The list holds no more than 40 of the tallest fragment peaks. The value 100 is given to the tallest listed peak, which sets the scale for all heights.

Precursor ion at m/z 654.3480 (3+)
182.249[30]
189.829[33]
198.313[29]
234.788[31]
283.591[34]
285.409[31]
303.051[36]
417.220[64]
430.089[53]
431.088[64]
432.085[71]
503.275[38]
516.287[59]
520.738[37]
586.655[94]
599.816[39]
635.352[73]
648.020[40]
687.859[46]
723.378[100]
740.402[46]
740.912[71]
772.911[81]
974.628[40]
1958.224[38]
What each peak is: {"y3 +QNR": 417.22, "y4 +V": 516.29, "y10^2": 599.82, "b6": 635.35}
ID: PAPQQIQQVQQQAVQNR
Probability: 0.90
Molecular formula: C82H137N29O27 | Calculated monoisotopic mass: 1960.0239 Da | Precursor error: -0.9 ppm | Matched intensity: 18% | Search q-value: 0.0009 | Protein: SWI/SNF-related matrix-associated actin-dependent regulator of chromatin subfamily D member 1 (Smarcd1, Q61466) | Neutral mass: 1960.022 Da | Order not fixed by the main ion series: P1-I6, Q8-A13, Q15-R17

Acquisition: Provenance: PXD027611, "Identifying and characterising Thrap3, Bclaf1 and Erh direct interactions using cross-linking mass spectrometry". Sample: Mus musculus. Experimental condition: strain: mouse embryonic stem cells; material: nuclear extract; treatment: DSSO cross-linking; extract: anti-ARID1A immunoprecipitation, high-pH reversed-phase fractionated. The digesting enzyme was trypsin. Recorded with CID fragmentation (instrument: Orbitrap Fusion Lumos).